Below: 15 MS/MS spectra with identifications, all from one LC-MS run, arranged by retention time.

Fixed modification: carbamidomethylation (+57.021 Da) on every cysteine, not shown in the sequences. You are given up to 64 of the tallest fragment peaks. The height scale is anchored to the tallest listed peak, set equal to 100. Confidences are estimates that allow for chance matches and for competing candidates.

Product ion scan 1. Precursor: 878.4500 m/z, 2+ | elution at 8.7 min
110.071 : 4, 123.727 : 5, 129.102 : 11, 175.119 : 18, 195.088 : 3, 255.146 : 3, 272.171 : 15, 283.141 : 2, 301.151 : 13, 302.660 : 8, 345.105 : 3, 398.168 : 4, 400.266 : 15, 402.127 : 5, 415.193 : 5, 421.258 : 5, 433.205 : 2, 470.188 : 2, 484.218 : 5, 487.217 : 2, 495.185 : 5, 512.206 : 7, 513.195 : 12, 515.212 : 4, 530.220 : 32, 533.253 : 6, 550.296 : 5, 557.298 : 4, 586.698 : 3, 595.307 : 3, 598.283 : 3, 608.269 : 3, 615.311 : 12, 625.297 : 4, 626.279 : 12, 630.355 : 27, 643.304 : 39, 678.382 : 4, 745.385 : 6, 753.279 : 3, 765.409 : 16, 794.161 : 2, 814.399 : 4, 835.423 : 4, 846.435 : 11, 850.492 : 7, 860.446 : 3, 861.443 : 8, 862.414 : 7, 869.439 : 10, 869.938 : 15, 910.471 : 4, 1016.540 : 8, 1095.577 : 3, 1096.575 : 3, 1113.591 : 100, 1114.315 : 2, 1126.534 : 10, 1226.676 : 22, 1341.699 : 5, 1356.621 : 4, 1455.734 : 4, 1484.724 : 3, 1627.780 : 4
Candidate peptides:
#1 KGDNDLPGLTDTEKPR (confident)
Annotated peaks: {"y1": 175.119, "y2-NH3": 255.146, "y2": 272.171, "b3-H2O": 283.141, "b3": 301.151, "int(DND)": 345.105, "b4-NH3": 398.168, "y3": 400.266, "int(GDND)": 402.127, "b4": 415.193, "b5-H2O": 512.206, "b5-NH3": 513.195, "b5": 530.220, "y10²⁺": 557.298, "a6": 615.311, "b6-H2O": 625.297, "b6-NH3": 626.279, "y5": 630.355, "b6": 643.304, "y6": 745.385, "y15²⁺": 814.399, "y7": 846.435, "p-H2O²⁺": 869.439, "p-NH3²⁺": 869.938, "b9": 910.471, "y9": 1016.540, "y10-H2O": 1095.577, "y10-H2O 13C": 1096.575, "y10": 1113.591, "b11": 1126.534, "y11": 1226.676, "y12": 1341.699, "b13": 1356.621, "y13": 1455.734, "b14": 1484.724, "y15": 1627.780}

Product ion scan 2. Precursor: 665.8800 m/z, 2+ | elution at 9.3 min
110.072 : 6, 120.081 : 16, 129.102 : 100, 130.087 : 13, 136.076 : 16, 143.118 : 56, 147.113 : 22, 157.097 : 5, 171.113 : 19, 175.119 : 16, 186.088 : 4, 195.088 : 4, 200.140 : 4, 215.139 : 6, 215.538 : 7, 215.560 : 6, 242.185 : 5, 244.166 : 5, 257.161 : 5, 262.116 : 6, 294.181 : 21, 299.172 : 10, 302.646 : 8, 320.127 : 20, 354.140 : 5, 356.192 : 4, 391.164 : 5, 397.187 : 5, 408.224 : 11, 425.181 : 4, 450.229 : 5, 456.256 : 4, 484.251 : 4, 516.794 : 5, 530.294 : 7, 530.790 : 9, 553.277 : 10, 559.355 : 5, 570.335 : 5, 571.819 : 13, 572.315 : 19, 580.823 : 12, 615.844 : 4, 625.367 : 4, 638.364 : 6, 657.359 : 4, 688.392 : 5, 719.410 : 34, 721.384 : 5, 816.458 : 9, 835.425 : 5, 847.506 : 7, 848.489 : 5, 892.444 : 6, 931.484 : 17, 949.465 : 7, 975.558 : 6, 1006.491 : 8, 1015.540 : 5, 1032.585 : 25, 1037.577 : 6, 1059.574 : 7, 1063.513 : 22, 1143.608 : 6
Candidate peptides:
#1 GIQGGAKPTINFK (confident)
Annotated peaks: {"immonium F": 120.081, "y1-H2O": 129.102, "y1-NH3": 130.087, "a2": 143.118, "y1": 147.113, "b2": 171.113, "int(QG)": 186.088, "int(AK)": 200.140, "int(TI)": 215.139, "int(GAK)": 257.161, "y2": 294.181, "b3": 299.172, "b4": 356.192, "y3": 408.224, "a6": 456.256, "b6": 484.251, "y10²⁺": 516.794, "y11-H2O²⁺": 571.819, "y11-NH3²⁺": 572.315, "y11²⁺": 580.823, "p-NH3²⁺": 657.359, "y6": 719.410, "y7": 847.506, "y9": 975.558, "y10": 1032.585, "b11": 1037.577, "y11-NH3": 1143.608}

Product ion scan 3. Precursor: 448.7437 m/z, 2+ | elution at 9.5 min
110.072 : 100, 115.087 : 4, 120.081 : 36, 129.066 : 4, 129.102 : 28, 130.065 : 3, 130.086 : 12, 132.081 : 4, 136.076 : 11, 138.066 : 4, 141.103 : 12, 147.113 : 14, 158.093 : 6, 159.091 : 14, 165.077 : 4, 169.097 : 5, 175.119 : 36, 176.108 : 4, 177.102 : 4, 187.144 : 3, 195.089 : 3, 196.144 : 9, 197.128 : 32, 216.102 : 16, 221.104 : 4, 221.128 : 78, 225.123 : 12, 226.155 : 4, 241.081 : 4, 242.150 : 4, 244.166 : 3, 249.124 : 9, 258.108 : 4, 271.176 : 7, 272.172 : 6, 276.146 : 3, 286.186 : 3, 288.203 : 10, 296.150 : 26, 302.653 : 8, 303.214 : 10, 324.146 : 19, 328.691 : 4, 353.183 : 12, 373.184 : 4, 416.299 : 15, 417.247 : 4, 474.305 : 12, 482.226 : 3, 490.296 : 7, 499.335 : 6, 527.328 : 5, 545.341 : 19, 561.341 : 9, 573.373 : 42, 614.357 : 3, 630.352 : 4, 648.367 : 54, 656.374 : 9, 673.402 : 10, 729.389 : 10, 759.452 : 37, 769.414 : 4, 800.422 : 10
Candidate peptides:
#1 TFSATTLR (fairly confident)
Annotated peaks: {"immonium F": 120.081, "y1-NH3": 158.093, "y1": 175.119, "a2": 221.128, "b2": 249.124, "y2-NH3": 271.176, "y2": 288.203, "y4": 490.296, "y5": 561.341, "y6-H2O": 630.352, "y6": 648.367}

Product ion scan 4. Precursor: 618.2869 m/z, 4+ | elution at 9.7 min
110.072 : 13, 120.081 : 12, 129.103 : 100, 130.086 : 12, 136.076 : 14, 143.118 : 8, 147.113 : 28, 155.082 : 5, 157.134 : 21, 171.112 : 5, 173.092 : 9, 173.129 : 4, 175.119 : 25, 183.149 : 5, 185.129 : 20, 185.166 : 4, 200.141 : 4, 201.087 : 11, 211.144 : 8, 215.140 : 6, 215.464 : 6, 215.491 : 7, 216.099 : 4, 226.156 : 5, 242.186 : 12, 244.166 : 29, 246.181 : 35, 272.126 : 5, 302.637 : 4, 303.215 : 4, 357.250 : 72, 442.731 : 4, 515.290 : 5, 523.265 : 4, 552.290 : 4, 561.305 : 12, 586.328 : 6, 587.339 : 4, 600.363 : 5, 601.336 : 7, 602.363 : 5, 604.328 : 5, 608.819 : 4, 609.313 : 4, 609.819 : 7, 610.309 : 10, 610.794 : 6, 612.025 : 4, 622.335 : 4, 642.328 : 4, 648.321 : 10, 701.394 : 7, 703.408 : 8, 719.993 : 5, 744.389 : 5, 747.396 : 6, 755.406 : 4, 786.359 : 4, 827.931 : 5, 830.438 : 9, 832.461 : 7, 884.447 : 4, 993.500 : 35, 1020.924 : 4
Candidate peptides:
#1 IAEAEDAKEDDAGAAEHVGTEDVK (fairly confident)
Annotated peaks: {"immonium H": 110.072, "y1-H2O": 129.103, "y1-NH3": 130.086, "y1": 147.113, "a2": 157.134, "b2": 185.129, "y2": 246.181, "int(AEA)": 272.126, "y8²⁺": 442.731, "y6": 648.321, "y7": 747.396, "y23³⁺": 786.359, "y8": 884.447}

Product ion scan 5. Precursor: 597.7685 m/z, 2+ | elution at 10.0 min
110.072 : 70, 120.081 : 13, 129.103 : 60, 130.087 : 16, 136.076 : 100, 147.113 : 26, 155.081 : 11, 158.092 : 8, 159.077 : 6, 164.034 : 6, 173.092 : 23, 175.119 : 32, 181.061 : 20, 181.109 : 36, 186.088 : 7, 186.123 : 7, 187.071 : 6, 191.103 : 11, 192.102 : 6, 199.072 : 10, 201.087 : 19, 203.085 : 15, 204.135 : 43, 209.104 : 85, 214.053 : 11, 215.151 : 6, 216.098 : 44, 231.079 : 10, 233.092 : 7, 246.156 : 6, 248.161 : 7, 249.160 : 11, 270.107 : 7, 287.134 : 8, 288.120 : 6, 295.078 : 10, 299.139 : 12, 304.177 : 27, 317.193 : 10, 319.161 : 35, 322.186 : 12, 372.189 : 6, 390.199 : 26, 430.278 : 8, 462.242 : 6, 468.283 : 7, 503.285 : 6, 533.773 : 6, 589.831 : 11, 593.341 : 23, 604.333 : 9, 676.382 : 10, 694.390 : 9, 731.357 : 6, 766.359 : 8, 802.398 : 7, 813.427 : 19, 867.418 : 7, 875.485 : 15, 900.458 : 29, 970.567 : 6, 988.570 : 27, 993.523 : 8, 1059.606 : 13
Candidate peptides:
#1 M[+15.9949]M[+15.9949]SGYYLAAR (confident)
Annotated peaks: {"immonium Y": 136.076, "y1-NH3": 158.092, "y1": 175.119, "b2-CH4SO": 231.079, "y2": 246.156, "b2": 295.078, "y3": 317.193, "y4": 430.278, "y5": 593.341, "y7": 813.427, "y8": 900.458}

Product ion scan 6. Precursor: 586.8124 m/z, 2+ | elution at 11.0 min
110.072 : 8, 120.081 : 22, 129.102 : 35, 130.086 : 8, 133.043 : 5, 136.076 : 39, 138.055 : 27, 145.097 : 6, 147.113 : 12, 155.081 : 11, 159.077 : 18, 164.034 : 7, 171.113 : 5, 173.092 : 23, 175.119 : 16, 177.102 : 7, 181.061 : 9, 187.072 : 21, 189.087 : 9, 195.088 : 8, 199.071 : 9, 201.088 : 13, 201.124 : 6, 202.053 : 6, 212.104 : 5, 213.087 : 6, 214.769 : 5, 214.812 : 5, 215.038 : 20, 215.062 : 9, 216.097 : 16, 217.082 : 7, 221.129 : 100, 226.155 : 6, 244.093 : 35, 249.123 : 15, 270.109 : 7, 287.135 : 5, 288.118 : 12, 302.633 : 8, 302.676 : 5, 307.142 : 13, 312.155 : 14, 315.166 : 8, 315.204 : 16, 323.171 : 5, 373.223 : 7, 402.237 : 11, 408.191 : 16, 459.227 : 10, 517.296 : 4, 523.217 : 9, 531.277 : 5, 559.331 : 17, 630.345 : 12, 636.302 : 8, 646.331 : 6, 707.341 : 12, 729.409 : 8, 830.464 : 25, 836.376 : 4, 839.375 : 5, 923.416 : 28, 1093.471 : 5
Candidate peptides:
#1 DAGVTVVESPAK (confident)
Annotated peaks: {"y1-H2O": 129.102, "y1-NH3": 130.086, "y1": 147.113, "a2": 159.077, "b2": 187.072, "y2-NH3": 201.124, "a3": 216.097, "b3": 244.093, "y3": 315.204, "y4": 402.237, "y5": 531.277, "y6": 630.345, "y7": 729.409, "y8": 830.464}
Apparently also in the isolation window: TFSEALDTCK, charge 2, m/z 586.27; its peaks: b2 249.123, y2 307.142, y3 408.191, y4 523.217, y5 636.302, y6 707.341, y7 836.376, y8 923.416

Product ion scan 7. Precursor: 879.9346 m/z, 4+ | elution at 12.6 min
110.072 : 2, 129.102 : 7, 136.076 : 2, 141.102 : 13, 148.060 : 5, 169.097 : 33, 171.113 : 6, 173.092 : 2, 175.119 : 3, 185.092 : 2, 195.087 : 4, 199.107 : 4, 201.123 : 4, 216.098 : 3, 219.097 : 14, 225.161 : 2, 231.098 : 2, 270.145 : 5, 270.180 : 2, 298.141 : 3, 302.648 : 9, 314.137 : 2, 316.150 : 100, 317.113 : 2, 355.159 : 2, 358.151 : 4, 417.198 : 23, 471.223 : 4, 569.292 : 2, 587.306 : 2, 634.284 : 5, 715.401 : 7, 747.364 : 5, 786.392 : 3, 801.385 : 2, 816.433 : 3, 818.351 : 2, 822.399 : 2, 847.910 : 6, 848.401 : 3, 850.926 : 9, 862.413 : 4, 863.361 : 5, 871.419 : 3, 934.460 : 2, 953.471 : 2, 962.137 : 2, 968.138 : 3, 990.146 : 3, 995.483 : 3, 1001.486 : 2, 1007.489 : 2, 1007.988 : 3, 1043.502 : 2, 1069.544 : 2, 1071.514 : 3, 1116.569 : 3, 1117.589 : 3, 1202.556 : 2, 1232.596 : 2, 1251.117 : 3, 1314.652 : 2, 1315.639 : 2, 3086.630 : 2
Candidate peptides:
#1 LGVSETKPQESSAKEEPTDAGKETETTAVVTPAE (fairly confident)
Annotated peaks: {"int(PA-CO)": 141.102, "y1": 148.060, "int(PA)": 169.097, "b2": 171.113, "int(TA)": 173.092, "int(PT)": 199.107, "int(VT)": 201.123, "y2": 219.097, "int(ET)": 231.098, "int(TPA)": 270.145, "b3": 270.180, "y3-H2O": 298.141, "int(PTD)": 314.137, "y3": 316.150, "int(PQE)": 355.159, "y4": 417.198, "b6-H2O": 569.292, "b6": 587.306, "b7": 715.401, "b15²⁺": 786.392, "y16-NH3²⁺": 801.385, "b16²⁺": 850.926, "b28³⁺": 968.138, "b19²⁺": 1007.489, "b19²⁺ 13C": 1007.988, "b10": 1069.544, "b21²⁺": 1071.514, "b13": 1314.652}

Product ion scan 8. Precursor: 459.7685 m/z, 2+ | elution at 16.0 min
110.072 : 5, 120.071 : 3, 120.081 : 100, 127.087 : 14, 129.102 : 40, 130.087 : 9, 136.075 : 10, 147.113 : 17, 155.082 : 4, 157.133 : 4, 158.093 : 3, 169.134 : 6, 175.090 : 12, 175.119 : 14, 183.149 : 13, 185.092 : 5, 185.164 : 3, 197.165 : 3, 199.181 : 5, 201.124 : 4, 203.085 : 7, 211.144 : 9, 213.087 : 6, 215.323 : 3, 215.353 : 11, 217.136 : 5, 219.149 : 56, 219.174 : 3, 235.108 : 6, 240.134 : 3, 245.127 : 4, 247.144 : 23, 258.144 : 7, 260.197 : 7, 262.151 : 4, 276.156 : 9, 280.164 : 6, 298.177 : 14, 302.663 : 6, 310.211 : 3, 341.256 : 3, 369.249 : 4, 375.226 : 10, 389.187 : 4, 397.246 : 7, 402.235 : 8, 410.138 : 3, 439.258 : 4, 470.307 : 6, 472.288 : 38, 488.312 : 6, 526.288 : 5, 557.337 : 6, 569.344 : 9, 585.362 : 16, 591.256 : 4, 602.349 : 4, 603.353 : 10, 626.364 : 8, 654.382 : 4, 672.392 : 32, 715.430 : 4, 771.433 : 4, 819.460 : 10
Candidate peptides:
#1 VFSPLVEK (confident)
Annotated peaks: {"immonium F": 120.081, "y1-H2O": 129.102, "y1-NH3": 130.087, "y1": 147.113, "int(PL-CO)": 183.149, "int(SP)": 185.092, "int(PL)": 211.144, "a2": 219.149, "int(FS)": 235.108, "b2": 247.144, "y2-H2O": 258.144, "y2": 276.156, "int(SPL-H2O)": 280.164, "int(SPL)": 298.177, "int(PLV)": 310.211, "y3": 375.226, "int(SPLV)": 397.246, "int(PLVE)": 439.258, "y4": 488.312, "y5": 585.362, "y6-H2O": 654.382, "y6": 672.392, "y7": 819.460}
Apparently also in the isolation window: KVLFDM[+15.9949]GPPISR, charge 3, m/z 459.25; its peaks: y1 175.119, y2 262.151, b3 341.256, y4 472.288, y5 569.344, b5 603.353, y6 626.364

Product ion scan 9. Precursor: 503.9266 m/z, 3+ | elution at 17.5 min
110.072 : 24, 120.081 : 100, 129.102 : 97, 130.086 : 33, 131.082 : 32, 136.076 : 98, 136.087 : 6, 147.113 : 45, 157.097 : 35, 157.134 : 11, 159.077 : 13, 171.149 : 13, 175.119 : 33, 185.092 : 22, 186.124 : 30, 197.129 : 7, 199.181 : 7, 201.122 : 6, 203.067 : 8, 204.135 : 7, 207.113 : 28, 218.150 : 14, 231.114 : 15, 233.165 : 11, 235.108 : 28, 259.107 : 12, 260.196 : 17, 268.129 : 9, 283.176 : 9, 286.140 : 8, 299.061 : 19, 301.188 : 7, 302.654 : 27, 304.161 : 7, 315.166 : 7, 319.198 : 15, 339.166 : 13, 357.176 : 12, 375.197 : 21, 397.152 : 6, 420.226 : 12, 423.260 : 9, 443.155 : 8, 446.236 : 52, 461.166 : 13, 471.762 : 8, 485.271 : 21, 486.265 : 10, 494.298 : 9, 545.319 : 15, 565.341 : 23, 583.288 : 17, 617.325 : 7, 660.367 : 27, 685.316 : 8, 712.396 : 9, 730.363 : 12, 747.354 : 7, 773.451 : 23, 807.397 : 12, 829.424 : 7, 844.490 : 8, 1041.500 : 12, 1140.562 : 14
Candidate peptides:
#1 SPGKPSEDFAAYIK (confident)
Annotated peaks: {"immonium F": 120.081, "y1-H2O": 129.102, "y1-NH3": 130.086, "immonium Y": 136.076, "y1": 147.113, "a2": 157.097, "b2": 185.092, "y2": 260.196, "y5²⁺": 283.176, "y3": 423.260, "y4": 494.298, "y5": 565.341, "y6": 712.396, "y10": 1140.562}

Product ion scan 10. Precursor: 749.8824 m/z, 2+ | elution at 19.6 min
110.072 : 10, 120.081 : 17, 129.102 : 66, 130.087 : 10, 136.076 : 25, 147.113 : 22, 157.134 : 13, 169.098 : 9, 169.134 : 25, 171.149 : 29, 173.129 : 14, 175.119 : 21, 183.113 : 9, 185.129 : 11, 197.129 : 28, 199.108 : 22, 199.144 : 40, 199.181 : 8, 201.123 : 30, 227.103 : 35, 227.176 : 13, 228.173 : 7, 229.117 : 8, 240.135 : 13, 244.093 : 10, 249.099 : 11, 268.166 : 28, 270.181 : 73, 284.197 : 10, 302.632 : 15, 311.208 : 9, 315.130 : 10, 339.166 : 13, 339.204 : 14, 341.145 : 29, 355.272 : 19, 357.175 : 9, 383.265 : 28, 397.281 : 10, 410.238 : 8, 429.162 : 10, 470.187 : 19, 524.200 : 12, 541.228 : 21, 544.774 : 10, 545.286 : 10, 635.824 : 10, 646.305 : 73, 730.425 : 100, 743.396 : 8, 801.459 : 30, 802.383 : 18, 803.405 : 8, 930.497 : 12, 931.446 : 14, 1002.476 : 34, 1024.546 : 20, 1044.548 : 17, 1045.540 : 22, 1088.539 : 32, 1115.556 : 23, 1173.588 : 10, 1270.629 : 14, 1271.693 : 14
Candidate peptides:
#1 EVPENEAPPTFLR (confident)
Annotated peaks: {"immonium F": 120.081, "y1": 175.119, "a2": 201.123, "b2": 229.117, "int(NEA)": 315.130, "int(PEN)": 341.145, "int(PENE)": 470.187, "int(PENEA)": 541.228, "y11²⁺": 635.824, "y6": 730.425, "y7": 801.459, "y8": 930.497, "y9": 1044.548, "y10": 1173.588, "y11": 1270.629}
Apparently also in the isolation window: VVAIIAEGVPESDAK, charge 2, m/z 749.42; its peaks: y1 147.113, b2 199.144, b3 270.181, b4 383.265, y6 646.305, y10 1002.476, y11 1115.556

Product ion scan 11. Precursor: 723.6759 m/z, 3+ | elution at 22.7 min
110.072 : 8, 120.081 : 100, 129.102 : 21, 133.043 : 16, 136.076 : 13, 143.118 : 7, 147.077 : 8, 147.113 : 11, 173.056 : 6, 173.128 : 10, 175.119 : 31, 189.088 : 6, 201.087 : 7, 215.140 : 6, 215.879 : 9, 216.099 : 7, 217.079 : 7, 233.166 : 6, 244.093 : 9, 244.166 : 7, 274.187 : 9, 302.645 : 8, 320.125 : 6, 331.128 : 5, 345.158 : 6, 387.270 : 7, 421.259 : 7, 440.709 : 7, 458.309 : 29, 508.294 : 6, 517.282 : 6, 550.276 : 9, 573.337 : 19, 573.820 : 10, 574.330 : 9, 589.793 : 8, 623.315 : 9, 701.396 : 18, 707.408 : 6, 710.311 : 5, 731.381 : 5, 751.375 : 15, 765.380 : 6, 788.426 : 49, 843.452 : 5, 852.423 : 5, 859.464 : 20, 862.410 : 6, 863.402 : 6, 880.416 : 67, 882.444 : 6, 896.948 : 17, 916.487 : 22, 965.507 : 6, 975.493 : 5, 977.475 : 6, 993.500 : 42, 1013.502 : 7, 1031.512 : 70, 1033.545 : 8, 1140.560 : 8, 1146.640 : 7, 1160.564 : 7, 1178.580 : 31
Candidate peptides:
#1 SECPAYDVVDAANGFEIRR (fairly confident)
Annotated peaks: {"immonium F": 120.081, "immonium C(cam)": 133.043, "immonium Y": 136.076, "y1": 175.119, "a2": 189.088, "b2": 217.079, "y9²⁺": 517.282, "y4": 573.337, "y13²⁺": 731.381, "y16²⁺": 896.948, "y9": 1033.545}
Apparently also in the isolation window: GLLHSDQELFNGASQDALVR, charge 3, m/z 724.04; its peaks: y2 274.187, y3 387.270, y4 458.309, b6 623.315, y6 701.396, y7 788.426, y8 859.464, b8 880.416, y9 916.487, b9 993.500, b10 1140.560

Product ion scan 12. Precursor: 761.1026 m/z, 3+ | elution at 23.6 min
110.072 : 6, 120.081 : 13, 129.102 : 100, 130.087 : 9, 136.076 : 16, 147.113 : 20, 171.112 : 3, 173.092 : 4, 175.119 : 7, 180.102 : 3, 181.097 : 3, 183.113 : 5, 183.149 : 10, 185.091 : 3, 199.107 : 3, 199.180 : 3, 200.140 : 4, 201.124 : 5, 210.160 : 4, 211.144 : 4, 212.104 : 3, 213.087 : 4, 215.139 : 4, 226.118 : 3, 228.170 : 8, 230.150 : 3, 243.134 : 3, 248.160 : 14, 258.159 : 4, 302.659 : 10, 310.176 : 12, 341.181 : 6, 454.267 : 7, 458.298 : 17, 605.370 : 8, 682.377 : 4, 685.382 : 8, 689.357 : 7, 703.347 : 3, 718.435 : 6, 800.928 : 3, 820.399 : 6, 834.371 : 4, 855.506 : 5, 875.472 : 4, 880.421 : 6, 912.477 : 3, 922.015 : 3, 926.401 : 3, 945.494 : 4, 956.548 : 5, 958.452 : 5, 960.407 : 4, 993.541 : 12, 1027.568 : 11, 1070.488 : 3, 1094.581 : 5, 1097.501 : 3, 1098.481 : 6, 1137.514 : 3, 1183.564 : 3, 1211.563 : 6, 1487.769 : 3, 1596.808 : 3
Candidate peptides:
#1 KVPDKLLDETSVTHLFPITK (fairly confident)
Annotated peaks: {"immonium H": 110.072, "immonium F": 120.081, "y1-H2O": 129.102, "y1-NH3": 130.087, "y1": 147.113, "b2-H2O": 210.160, "b2-NH3": 211.144, "b2": 228.170, "y2-H2O": 230.150, "y2": 248.160, "int(PDK)": 341.181, "int(PDKL)": 454.267, "y4": 458.298, "y5": 605.370, "int(PDKLLD)": 682.377, "y14²⁺": 800.928, "y7": 855.506, "y8": 956.548, "y18²⁺": 1027.568, "y13": 1487.769}

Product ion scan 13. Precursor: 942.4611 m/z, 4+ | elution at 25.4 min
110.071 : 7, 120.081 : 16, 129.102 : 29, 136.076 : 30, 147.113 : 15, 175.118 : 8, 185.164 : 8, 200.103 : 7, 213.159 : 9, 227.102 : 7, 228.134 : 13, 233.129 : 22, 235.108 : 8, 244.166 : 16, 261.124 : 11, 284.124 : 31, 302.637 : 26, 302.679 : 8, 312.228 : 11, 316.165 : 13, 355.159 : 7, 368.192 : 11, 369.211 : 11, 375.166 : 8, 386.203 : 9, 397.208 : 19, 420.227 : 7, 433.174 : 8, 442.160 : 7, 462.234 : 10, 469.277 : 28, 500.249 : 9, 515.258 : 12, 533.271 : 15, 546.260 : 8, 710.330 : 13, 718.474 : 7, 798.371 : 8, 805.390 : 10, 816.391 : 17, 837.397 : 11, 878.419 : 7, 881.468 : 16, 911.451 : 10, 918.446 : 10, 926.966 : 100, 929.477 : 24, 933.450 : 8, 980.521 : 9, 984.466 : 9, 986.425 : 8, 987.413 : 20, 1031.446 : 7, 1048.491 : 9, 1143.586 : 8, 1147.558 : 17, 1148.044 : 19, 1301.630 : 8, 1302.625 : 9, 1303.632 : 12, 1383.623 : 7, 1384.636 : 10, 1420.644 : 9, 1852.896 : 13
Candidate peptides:
#1 FSVQAPGEIPYNGIYYDPPEEEKYVFQHPQPK (fairly confident)
Annotated peaks: {"immonium H": 110.071, "immonium F": 120.081, "y1-H2O": 129.102, "immonium Y": 136.076, "y1": 147.113, "int(QA)": 200.103, "int(PE)": 227.102, "int(VQ)": 228.134, "int(PY-CO)": 233.129, "b2": 235.108, "y2": 244.166, "int(PY)": 261.124, "int(PGE)": 284.124, "b3-H2O": 316.165, "int(APGE)": 355.159, "int(PYN)": 375.166, "int(SVQA)": 386.203, "int(PGEI)": 397.208, "int(YYD)": 442.160, "b4": 462.234, "y4": 469.277, "b5-H2O": 515.258, "b5": 533.271, "int(PPEEEK)": 710.330, "b8-H2O": 798.371, "b8": 816.391, "y7": 881.468, "b9-H2O": 911.451, "y15-NH3²⁺": 918.446, "y15²⁺": 926.966, "b9": 929.477, "y8": 980.521, "y16²⁺": 984.466, "y9": 1143.586, "y18²⁺": 1147.558, "b12": 1303.632, "y15": 1852.896}

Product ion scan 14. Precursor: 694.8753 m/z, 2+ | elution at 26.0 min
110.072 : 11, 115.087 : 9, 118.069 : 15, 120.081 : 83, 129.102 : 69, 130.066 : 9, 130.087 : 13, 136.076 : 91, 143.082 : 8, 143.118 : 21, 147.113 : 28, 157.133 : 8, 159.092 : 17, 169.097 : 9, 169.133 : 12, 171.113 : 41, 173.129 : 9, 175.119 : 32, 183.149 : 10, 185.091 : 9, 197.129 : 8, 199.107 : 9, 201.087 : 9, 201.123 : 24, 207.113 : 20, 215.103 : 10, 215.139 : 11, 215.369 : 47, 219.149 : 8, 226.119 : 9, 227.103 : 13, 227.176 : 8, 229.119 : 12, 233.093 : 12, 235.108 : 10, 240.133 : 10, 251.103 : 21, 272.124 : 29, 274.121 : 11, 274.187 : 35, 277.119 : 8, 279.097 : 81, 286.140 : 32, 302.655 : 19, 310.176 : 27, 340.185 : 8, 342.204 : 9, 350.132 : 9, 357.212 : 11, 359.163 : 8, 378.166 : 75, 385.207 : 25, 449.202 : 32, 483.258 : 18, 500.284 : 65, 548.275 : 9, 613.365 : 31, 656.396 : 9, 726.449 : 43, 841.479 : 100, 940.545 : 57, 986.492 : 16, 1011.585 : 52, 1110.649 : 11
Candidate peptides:
#1 YDVAVDIIPEVR (confident)
Annotated peaks: {"immonium Y": 136.076, "int(VA-CO)": 143.118, "int(VA)": 171.113, "y1": 175.119, "int(PE-CO)": 199.107, "int(DI-CO)": 201.123, "int(DV)": 215.103, "int(PE)": 227.103, "int(II)": 227.176, "int(DI)": 229.119, "a2": 251.103, "y2": 274.187, "b2": 279.097, "int(DVA)": 286.140, "int(IPE)": 340.185, "int(DII)": 342.204, "b3": 378.166, "int(DVAV)": 385.207, "b4": 449.202, "y4-NH3": 483.258, "y4": 500.284, "b5": 548.275, "y5": 613.365, "y6": 726.449, "y7": 841.479, "y8": 940.545, "y9": 1011.585, "y10": 1110.649}

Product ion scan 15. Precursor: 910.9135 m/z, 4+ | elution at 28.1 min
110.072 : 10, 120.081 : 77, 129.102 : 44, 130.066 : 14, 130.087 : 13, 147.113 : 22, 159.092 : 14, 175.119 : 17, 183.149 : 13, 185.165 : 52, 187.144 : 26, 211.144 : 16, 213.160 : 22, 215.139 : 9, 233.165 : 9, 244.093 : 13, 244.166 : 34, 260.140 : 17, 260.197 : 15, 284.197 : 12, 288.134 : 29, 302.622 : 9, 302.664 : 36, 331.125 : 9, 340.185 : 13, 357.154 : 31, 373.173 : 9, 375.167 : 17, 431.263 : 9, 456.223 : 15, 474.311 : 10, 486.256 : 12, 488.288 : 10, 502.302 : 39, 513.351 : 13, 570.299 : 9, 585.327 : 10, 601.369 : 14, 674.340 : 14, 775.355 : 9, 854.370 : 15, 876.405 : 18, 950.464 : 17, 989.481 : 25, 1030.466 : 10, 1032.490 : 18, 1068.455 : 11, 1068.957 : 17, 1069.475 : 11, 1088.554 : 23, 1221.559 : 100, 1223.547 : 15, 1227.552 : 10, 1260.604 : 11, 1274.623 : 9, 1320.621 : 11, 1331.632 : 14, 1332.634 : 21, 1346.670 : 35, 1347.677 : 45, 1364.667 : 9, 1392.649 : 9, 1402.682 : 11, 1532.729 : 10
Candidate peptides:
#1 VISGEVDQSDQSFLDDDQMEAGWVLTCHAYPK (fairly confident)
Annotated peaks: {"immonium H": 110.072, "immonium F": 120.081, "y1-H2O": 129.102, "y1-NH3": 130.087, "y1": 147.113, "immonium W": 159.092, "a2": 185.165, "b2": 213.160, "y2": 244.166, "int(DQS)": 331.125, "int(SGEV)": 373.173, "int(LTC)": 375.167, "b5": 486.256, "b6": 585.327, "y6": 775.355, "y7": 876.405, "y8": 989.481, "b10": 1030.466, "y18²⁺": 1068.455, "y18²⁺ 13C": 1068.957, "y9": 1088.554, "b12-H2O": 1227.552, "y10": 1274.623, "b13": 1392.649, "y12": 1402.682}

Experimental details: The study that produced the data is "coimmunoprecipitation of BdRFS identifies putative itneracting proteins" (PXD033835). Organism of origin: Brachypodium distachyon. Sample details: material: leaf; health: healthy; extract: co-immunoprecipitation eluate, in-gel trypsin digest. Digestion: trypsin. The fragmentation method was HCD, and the measurements were made on Q Exactive HF.